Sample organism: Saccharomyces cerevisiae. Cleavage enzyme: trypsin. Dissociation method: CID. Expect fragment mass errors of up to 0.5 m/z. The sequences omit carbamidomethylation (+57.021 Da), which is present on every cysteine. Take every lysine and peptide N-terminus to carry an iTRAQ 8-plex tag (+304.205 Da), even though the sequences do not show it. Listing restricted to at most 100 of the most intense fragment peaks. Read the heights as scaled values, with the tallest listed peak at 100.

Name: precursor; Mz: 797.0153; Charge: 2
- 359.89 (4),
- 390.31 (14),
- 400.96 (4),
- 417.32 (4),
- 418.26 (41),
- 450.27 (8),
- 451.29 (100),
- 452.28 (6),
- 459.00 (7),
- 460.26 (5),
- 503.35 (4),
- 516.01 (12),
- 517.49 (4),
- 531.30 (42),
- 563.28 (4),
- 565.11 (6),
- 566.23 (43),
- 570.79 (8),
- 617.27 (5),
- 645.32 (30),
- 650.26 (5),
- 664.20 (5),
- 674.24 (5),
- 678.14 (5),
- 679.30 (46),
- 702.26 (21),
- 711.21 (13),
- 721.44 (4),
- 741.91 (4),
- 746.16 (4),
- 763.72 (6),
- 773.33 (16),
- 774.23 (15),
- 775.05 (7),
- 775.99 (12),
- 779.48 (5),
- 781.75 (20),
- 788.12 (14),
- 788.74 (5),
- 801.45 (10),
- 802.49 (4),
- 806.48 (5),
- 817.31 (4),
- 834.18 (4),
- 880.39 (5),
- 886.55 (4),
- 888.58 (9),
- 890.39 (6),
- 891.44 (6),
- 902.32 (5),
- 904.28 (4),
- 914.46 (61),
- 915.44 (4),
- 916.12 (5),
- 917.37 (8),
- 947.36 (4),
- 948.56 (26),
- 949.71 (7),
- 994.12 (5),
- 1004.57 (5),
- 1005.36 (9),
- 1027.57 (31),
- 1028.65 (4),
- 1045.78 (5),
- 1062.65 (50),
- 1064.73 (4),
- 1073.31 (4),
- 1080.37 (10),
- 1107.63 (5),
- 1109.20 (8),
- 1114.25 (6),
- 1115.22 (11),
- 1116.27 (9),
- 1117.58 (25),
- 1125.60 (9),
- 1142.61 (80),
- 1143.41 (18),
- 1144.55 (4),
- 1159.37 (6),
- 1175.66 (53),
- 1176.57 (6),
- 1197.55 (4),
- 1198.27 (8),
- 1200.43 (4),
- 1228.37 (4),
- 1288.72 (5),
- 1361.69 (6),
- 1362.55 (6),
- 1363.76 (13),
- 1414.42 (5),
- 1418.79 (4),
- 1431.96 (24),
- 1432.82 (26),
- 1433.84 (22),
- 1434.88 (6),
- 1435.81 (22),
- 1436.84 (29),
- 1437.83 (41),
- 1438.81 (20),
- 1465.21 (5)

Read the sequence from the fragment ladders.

A precursor at m/z 797.0153 with charge 2+ means a neutral mass of 1592.016 Da.

We read the y series from the C-terminus, starting from water plus a proton (19.018):
y1 451.29: +432.27 = K(+304.21)
y2 566.23: +114.94 = D
y3 679.30: +113.07 = L/I
y5 891.44: +212.14 = perhaps D + P, or L/I + V (order unknown)
y6 948.56: +57.12 = G
y7 1062.65: +114.09 = N
y8 1175.66: +113.01 = L/I
Delta mass, final y ion to intact peptide (MH+): 417.36 = L/I with the terminal +304.21

b ions, from the N-terminus, starting at a proton (1.007):
b1 418.26: +417.25 = L/I with the terminal +304.21
b2 531.30: +113.04 = L/I
b3 645.32: +114.02 = N
b4 702.26: +56.94 = G
b5 801.45: +99.19 = V
b6 914.46: +113.01 = L/I
b7 1027.57: +113.11 = L/I
b8 1142.61: +115.04 = D
From the last b ion to the whole peptide (MH+ - H2O): 432.40 = K(+304.21)

Match = LINGVILDK, mass (calc.) = 1592.012 Da. The mass differences alone cannot distinguish L from I.

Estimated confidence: near certain, 99%
Fragment matches: a1 at 390.31 | b1 at 418.26 | y1 at 451.29 | y1 13C at 452.28 | a2 at 503.35 | b2 at 531.30 | y2 at 566.23 | a3 at 617.27 | b3 at 645.32 | y3 at 679.30 | b4 at 702.26 | precursor-H2O^2 at 788.12 | b5 at 801.45 | b5 13C at 802.49 | a6 at 886.55 | y5 at 891.44 | b6 at 914.46 | b6 13C at 915.44 | y6 at 948.56 | y6 13C at 949.71 | b7 at 1027.57 | b7 13C at 1028.65 | y7 at 1062.65 | b8-NH3 at 1125.60 | b8 at 1142.61 | y8 at 1175.66 | y8 13C at 1176.57